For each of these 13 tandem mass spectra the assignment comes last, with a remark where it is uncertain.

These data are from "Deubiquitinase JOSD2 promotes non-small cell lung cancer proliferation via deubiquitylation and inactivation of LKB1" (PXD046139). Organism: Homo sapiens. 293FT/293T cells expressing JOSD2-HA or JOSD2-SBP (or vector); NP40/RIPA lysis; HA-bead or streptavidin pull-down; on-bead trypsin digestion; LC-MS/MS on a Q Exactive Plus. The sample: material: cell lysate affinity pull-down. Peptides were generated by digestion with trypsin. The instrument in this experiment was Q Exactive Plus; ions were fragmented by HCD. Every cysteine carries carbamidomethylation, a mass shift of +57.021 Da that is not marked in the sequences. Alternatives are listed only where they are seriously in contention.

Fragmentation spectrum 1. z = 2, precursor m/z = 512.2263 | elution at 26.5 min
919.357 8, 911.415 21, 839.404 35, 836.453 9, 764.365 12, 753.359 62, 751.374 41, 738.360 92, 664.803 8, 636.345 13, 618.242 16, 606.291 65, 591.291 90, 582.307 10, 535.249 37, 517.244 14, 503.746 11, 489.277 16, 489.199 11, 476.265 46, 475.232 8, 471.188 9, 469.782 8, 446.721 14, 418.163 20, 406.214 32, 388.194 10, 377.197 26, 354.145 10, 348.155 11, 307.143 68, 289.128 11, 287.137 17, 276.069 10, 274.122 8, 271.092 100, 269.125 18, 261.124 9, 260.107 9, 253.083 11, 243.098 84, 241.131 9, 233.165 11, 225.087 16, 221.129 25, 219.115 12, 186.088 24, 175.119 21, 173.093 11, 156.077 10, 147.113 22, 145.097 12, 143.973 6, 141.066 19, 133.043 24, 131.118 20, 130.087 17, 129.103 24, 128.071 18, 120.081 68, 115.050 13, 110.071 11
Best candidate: [Delta:H(2)C(2)]-EDFAEVCK
Match confidence: 90%
Identified fragments:
120.081 → imm F
128.071 → a1
129.103 → y1-18
130.087 → y1-17
133.043 → imm C(cam)
147.113 → y1
219.115 → internal FA
243.098 → a2
253.083 → b2-18
260.107 → internal VC
271.092 → b2
307.143 → y2
348.155 → internal FAE
406.214 → y3
418.163 → b3
471.188 → b4-18
489.199 → b4
517.244 → y4-18
535.249 → y4
606.291 → y5
618.242 → b5
753.359 → y6

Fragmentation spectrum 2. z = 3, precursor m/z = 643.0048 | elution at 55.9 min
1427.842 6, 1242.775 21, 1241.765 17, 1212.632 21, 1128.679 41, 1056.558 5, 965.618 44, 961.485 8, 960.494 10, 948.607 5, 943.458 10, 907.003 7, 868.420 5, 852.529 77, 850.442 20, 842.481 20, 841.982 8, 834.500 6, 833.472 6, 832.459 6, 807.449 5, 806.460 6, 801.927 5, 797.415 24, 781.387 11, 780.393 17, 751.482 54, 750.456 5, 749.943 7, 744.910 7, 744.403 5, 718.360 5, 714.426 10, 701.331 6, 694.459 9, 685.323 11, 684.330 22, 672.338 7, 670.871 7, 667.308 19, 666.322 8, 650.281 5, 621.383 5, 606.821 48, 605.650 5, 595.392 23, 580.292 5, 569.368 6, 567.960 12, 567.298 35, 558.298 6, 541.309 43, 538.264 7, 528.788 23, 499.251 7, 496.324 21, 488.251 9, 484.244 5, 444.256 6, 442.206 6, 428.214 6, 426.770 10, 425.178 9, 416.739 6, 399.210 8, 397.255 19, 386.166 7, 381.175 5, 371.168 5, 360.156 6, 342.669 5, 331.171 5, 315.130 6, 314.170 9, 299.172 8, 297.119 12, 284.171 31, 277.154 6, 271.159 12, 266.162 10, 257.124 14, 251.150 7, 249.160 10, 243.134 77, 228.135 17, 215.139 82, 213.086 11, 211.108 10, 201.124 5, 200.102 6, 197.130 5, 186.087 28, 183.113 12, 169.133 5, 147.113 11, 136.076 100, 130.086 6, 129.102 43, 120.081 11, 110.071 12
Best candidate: LNPDFKPPADYKPPATR
Match confidence: 99%
Identified fragments:
120.081 → imm F
136.076 → imm Y
211.108 → b2-17
228.135 → b2
271.159 → y5(2+)
360.156 → internal PDF
381.175 → internal PPAD
416.739 → y7(2+)
444.256 → y4
488.251 → internal PDFK
541.309 → y5
558.298 → y10(2+)
567.298 → y15(3+)
606.821 → y11(2+)
670.871 → y12(2+)
672.338 → internal PPADYK
744.403 → y13(2+)
744.910 → y13(2+)+i
801.927 → y14(2+)
832.459 → y7
850.442 → y15(2+)
1212.632 → y11

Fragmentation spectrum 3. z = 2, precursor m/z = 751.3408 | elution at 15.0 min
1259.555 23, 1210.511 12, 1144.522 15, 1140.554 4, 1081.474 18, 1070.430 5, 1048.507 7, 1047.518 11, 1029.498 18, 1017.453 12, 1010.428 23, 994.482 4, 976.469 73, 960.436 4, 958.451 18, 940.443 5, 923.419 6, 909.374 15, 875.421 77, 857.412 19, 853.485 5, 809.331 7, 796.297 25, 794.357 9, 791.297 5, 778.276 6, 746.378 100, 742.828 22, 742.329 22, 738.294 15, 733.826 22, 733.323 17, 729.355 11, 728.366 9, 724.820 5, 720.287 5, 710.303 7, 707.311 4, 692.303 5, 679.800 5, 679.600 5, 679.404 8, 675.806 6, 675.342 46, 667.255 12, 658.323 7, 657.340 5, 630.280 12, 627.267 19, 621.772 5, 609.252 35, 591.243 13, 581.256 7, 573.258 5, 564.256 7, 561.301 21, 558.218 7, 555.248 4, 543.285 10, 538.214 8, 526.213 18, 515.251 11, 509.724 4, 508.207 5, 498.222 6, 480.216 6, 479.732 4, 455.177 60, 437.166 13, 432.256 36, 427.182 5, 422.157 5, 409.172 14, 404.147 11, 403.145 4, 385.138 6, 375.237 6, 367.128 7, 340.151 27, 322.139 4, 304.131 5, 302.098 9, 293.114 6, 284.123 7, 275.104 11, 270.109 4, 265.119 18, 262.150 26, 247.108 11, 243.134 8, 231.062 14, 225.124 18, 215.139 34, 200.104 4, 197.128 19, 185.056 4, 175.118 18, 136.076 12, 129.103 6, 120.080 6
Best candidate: ELDD[Dehydrated]ATEANEGLSR
Match confidence: 55%
Other contenders: ELD[Dehydrated]DATEANEGLSR [25%]; ELDDAT[Dehydrated]EANEGLSR [10%]
Identified fragments, assuming the first:
175.118 → y1
215.139 → a2
225.124 → b2-18
243.134 → b2
262.150 → y2
270.109 → internal D[Dehydrated]AT
340.151 → b3-18
375.237 → y3
385.138 → internal DD[Dehydrated]AT
427.182 → a4
432.256 → y4
437.166 → b4-18
455.177 → b4
479.732 → y9-18(2+)
498.222 → a5
508.207 → b5-18
515.251 → y10-18(2+)
526.213 → b5
543.285 → y5-18
561.301 → y5
564.256 → y11-17(2+)
609.252 → b6-18
621.772 → y12-17(2+)
627.267 → b6
630.280 → y12(2+)
657.340 → y6-18
658.323 → y6-17
675.342 → y6
728.366 → y7-18
729.355 → y7-17
738.294 → b7-18
742.329 → parent-18(2+)
742.828 → parent-17(2+)
746.378 → y7
809.331 → b8-18
857.412 → y8-18
875.421 → y8
958.451 → y9-18
976.469 → y9
1029.498 → y10-18
1047.518 → y10
1070.430 → b10
1144.522 → y11
1259.555 → y12

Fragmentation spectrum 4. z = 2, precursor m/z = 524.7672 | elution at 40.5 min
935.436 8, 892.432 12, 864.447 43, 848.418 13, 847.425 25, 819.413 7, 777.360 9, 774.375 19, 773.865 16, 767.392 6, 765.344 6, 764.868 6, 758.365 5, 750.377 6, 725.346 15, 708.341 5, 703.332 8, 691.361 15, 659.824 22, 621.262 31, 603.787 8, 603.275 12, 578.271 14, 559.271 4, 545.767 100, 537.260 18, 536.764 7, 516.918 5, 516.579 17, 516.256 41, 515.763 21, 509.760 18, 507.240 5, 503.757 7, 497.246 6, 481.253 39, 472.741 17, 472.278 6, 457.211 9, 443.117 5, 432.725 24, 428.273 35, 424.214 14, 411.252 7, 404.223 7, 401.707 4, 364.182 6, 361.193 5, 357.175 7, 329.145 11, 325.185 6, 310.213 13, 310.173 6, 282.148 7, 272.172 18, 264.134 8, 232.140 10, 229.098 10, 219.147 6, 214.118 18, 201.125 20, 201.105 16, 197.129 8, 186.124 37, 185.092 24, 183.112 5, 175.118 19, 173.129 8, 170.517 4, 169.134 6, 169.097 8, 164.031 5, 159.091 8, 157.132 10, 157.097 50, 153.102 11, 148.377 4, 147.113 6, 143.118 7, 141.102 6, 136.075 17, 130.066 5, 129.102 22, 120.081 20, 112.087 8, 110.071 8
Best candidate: SPPSHDRPR
Match confidence: 98%
Identified fragments:
110.071 → imm H
112.087 → imm R-17
157.097 → a2
175.118 → y1
185.092 → b2
264.134 → b3-18
272.172 → y2
282.148 → b3
424.214 → y7-17(2+)
428.273 → y3
432.725 → y7(2+)
472.741 → y8-17(2+)
481.253 → y8(2+)
515.763 → parent-18(2+)
516.256 → parent-17(2+)
621.262 → b6
767.392 → y6
777.360 → b7
847.425 → y7-17
864.447 → y7

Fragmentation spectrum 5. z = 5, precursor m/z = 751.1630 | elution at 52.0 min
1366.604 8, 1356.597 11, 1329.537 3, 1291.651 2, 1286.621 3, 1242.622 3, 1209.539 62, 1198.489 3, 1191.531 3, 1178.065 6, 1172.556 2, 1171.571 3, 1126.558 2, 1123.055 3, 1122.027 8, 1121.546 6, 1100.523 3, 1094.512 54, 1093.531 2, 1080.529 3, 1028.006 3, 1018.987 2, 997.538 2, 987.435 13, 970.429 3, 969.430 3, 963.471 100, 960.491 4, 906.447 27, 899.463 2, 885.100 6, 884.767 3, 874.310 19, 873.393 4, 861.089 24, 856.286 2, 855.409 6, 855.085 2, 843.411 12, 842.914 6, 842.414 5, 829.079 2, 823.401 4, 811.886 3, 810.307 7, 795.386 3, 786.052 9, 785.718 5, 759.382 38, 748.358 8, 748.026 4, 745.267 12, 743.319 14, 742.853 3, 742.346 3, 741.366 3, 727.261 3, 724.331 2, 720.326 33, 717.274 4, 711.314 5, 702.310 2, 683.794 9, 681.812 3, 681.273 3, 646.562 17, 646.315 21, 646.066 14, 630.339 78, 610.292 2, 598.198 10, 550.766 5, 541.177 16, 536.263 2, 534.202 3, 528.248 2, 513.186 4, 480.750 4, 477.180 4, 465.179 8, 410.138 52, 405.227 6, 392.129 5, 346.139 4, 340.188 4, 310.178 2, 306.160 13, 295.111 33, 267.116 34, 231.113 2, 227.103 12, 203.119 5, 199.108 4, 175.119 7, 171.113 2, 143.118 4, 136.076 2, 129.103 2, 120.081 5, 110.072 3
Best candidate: GIN[Deamidated]LSSGDQNLAPEIGMQEIALHSGEEPHAEEHLK
Match confidence: 65%
Other contenders: GINLSSGDQN[Deamidated]LAPEIGMQEIALHSGEEPHAEEHLK [10%]; GINLSSGDQ[Deamidated]NLAPEIGMQEIALHSGEEPHAEEHLK [10%]
Identified fragments, assuming the first:
110.072 → imm H
129.103 → y1-18
143.118 → a2
171.113 → b2
340.188 → internal PEI
480.750 → y8(2+)
528.248 → internal PEIGM
536.263 → y9-18(2+)
681.812 → y12(2+)
748.026 → y20(3+)
748.358 → y20(3+)+i
785.718 → y21(3+)
786.052 → y21(3+)+i
842.414 → y15(2+)
842.914 → y15(2+)+i
861.089 → y23(3+)
873.393 → b9
884.767 → y24(3+)
885.100 → y24(3+)+i
960.491 → y8
963.471 → y17(2+)
969.430 → b10-18
970.429 → b10-17
987.435 → b10
1018.987 → y18-17(2+)
1100.523 → b11
1121.546 → y20(2+)
1171.571 → b12
1178.065 → y21(2+)

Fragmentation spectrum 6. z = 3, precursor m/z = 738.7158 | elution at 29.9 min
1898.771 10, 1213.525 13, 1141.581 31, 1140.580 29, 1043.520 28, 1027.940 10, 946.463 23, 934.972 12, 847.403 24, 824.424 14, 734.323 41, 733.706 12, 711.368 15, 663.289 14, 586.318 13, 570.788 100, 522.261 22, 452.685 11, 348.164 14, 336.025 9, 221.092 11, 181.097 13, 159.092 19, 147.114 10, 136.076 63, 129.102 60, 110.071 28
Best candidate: IN[Ammonia-loss]HSNNAIVKPPEMTPQAAAK
Match confidence: 30%
Other contenders: INHSN[Ammonia-loss]NAIVKPPEMTPQAAAK [5%]; INHSNN[Ammonia-loss]AIVKPPEMTPQAAAK [5%]
Identified fragments, assuming the first:
110.071 → imm H
129.102 → y1-18
147.114 → y1
348.164 → b3
522.261 → y10(2+)
570.788 → y11(2+)
586.318 → b11(2+)
663.289 → b6
734.323 → b7
847.403 → b8
946.463 → b9
1043.520 → y10
1140.580 → y11
1141.581 → y11+i

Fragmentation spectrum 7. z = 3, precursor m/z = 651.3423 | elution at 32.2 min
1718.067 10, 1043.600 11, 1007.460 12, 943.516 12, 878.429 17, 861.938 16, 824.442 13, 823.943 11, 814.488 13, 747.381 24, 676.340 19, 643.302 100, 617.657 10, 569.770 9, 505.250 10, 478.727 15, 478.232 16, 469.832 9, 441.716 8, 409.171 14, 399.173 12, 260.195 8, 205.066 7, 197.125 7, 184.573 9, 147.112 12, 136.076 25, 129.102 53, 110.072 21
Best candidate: TKEN[Deamidated]DAHLVEVNLNNIK
Match confidence: 80%
Identified fragments:
110.072 → imm H
129.102 → y1-18
147.112 → y1
260.195 → y2
399.173 → b7(2+)
505.250 → b9(2+)
569.770 → b10(2+)
617.657 → y16(3+)
861.938 → y15(2+)
943.516 → y8

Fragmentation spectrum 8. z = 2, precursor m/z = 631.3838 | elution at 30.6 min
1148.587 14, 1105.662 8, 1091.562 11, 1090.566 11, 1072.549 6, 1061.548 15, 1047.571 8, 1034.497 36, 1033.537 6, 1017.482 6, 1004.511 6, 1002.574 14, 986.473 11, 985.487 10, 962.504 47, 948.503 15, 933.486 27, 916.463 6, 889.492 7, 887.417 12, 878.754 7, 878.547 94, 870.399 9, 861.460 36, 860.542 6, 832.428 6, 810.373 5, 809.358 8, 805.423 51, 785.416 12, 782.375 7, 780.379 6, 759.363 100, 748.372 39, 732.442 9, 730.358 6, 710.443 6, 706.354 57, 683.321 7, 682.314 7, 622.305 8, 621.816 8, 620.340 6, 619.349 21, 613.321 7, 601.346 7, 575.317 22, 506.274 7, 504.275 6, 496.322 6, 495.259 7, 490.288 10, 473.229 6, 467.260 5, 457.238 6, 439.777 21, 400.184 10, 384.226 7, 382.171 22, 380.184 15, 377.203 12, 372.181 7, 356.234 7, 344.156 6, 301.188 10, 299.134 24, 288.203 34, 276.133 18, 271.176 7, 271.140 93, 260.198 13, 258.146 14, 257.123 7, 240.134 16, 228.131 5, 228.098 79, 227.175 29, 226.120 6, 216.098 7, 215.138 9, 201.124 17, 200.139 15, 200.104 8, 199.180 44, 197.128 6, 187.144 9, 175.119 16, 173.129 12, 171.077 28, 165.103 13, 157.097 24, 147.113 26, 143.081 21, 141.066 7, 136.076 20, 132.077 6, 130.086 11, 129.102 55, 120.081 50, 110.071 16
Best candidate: GVNLPAHTVIIK
Match confidence: 99%
Identified fragments:
110.071 → imm H
129.102 → a2
130.086 → y1-17
147.113 → y1
157.097 → b2
260.198 → y2
271.140 → b3
384.226 → b4
439.777 → y8(2+)
496.322 → y9(2+)
506.274 → internal PAHTV
710.443 → y6
860.542 → y8-18
878.547 → y8
889.492 → b9
1002.574 → b10
1105.662 → y10

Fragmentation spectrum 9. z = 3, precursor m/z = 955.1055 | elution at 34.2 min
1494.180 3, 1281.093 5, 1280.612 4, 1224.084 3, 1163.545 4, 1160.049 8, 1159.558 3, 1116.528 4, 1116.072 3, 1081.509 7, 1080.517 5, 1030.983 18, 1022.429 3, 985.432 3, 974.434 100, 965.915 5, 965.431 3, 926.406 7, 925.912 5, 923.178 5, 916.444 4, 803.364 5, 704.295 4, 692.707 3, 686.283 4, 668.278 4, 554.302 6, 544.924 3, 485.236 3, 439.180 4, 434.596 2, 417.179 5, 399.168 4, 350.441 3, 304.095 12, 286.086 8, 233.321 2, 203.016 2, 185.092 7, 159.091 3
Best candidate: [Carbamyl]-EMLESAVLPPEDMSQSGPSGSHPQGPR
Match confidence: 35%
Identified fragments:
185.092 → internal PS
286.086 → b2-18
304.095 → b2
399.168 → b3-18
417.179 → b3
554.302 → y5
686.283 → b6-18
704.295 → b6
803.364 → b7
916.444 → b8
925.912 → y18(2+)
926.406 → y18(2+)+i
965.431 → y19-18(2+)
965.915 → y19-17(2+)
974.434 → y19(2+)
1030.983 → y20(2+)
1080.517 → y21(2+)
1159.558 → y23(2+)
1163.545 → y12
1224.084 → y24(2+)
1280.612 → y25(2+)

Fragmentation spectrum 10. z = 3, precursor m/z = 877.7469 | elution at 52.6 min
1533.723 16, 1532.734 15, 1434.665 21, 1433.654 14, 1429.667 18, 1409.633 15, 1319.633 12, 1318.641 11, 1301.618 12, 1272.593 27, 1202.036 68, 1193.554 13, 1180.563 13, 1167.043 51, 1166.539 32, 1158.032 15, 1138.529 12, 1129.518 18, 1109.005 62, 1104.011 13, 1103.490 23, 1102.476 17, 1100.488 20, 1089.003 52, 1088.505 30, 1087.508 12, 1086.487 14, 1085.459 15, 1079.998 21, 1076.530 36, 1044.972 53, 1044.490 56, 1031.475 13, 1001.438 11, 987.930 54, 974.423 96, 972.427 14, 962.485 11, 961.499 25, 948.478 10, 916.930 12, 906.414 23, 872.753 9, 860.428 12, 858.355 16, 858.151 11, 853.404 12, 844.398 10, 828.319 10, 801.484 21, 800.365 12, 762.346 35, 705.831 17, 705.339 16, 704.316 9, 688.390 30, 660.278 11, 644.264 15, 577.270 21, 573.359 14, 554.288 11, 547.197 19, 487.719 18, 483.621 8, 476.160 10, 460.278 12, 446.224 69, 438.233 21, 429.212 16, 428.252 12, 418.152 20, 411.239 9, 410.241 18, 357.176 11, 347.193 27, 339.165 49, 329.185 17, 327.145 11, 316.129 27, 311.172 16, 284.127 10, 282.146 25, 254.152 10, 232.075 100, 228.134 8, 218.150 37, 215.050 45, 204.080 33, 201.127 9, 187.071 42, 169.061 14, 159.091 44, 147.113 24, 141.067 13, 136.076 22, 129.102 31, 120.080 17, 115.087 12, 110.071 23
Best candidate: EGLGVN[Deamidated]EVHYVDNQDCIDLIEAK
Match confidence: 75%
Identified fragments:
110.071 → imm H
129.102 → y1-18
136.076 → imm Y
147.113 → y1
169.061 → b2-18
187.071 → b2
201.127 → y2-17
218.150 → y2
228.134 → internal GLG
282.146 → b3-18
329.185 → y3-18
339.165 → b4-18
347.193 → y3
357.176 → b4
438.233 → b5-18
460.278 → y4
573.359 → y5
688.390 → y6
801.484 → y7
916.930 → y15(2+)
961.499 → y8
972.427 → b17(2+)
1076.530 → y9
1079.998 → y18-17(2+)
1086.487 → b19(2+)
1088.505 → y18(2+)
1089.003 → y18(2+)+i
1129.518 → y19-17(2+)
1158.032 → y20-17(2+)
1166.539 → y20(2+)
1167.043 → y20(2+)+i
1180.563 → b11-18
1301.618 → y11-17
1318.641 → y11
1319.633 → y11+i
1409.633 → b13-18
1433.654 → y12
1434.665 → y12+i
1532.734 → y13

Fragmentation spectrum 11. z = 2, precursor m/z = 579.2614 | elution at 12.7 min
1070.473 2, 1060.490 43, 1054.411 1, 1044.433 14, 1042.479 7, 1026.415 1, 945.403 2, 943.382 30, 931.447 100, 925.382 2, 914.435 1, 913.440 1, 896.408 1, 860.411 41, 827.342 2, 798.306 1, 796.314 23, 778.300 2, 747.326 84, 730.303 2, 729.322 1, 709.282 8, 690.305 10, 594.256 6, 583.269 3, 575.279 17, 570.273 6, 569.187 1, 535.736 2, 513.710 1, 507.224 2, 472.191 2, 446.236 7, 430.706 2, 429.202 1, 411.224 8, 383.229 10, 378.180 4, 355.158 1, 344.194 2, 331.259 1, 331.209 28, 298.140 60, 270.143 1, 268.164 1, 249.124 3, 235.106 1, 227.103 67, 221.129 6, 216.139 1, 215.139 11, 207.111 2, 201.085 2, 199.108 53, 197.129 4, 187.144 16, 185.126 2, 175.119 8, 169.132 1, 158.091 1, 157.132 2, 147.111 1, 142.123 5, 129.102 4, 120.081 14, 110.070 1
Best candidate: ITFSDSECAK
Match confidence: 99%
Identified fragments:
120.081 → imm F
129.102 → y1-18
147.111 → y1
187.144 → a2
197.129 → b2-18
215.139 → b2
344.194 → b3-18
378.180 → y3
472.191 → y8(2+)
507.224 → y4
513.710 → y9-18(2+)
594.256 → y5
709.282 → y6
778.300 → y7-18
796.314 → y7
943.382 → y8
1026.415 → y9-18
1044.433 → y9

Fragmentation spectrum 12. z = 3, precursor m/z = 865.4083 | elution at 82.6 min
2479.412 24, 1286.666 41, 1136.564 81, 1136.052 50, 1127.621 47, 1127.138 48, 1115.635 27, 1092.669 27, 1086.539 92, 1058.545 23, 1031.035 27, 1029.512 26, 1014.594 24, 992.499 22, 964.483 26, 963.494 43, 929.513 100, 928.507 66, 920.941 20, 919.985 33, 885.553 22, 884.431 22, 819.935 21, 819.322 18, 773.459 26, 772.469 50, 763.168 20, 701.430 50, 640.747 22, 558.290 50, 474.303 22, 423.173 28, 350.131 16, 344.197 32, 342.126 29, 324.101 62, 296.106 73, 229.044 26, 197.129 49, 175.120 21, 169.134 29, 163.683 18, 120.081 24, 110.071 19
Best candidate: CYVDMSTVDADTVTELAQVIVSR with a sodium ion in place of a proton (+21.982 Da) (unlocalised)
Match confidence: 90%
Identified fragments:
175.120 → y1
296.106 → a2
324.101 → b2
344.197 → y3-17
423.173 → b3
474.303 → y4
701.430 → y6
772.469 → y7
819.935 → y15(2+)
885.553 → y8
919.985 → y17(2+)
963.494 → y18(2+)
1014.594 → y9
1086.539 → y20(2+)
1115.635 → y10
1136.052 → y21(2+)

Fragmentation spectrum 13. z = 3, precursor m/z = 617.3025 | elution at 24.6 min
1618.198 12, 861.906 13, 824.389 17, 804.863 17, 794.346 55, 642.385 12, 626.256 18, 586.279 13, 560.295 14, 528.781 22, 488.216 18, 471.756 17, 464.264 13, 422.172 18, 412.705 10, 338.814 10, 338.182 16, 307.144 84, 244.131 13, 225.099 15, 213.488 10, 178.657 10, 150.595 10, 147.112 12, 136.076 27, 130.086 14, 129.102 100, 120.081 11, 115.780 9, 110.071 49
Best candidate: KLTALDYHNPAGFN[Deamidated]CK
Match confidence: 99%
Identified fragments:
110.071 → imm H
120.081 → imm F
129.102 → y1-18
130.086 → y1-17
136.076 → imm Y
147.112 → y1
307.144 → y2
422.172 → y3
471.756 → b8(2+)
488.216 → internal PAGFN[Deamidated]
528.781 → b9(2+)
626.256 → y5
642.385 → b6
794.346 → y7
804.863 → y14(2+)